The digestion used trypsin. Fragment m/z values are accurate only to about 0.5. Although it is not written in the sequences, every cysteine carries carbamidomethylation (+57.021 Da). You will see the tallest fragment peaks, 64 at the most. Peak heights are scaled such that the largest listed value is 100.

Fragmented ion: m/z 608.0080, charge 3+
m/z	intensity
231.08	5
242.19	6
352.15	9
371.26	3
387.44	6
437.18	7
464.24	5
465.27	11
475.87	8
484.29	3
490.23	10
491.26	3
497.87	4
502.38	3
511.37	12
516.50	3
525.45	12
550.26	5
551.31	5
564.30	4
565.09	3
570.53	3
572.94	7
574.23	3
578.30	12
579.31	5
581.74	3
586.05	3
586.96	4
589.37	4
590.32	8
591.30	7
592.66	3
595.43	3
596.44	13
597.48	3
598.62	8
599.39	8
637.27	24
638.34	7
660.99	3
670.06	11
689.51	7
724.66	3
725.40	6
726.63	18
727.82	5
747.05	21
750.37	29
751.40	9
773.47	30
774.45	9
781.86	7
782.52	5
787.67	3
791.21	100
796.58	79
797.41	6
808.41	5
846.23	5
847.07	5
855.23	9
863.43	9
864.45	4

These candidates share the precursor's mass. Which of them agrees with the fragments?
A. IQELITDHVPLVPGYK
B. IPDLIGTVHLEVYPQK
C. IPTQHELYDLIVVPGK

A, i.e. IQELITDHVPLVPGYK.

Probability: 99%
Fragment ions: 791.21 [y14(2+)], 773.47 [y7], 726.63 [y13(2+)], 525.45 [b9(2+)], 670.06 [y12(2+)], 855.23 [y15(2+)], 774.45 [y7 iso1], 475.87 [b8(2+)], 242.19 [b2], 464.24 [y4], 484.29 [b4], 371.26 [b3]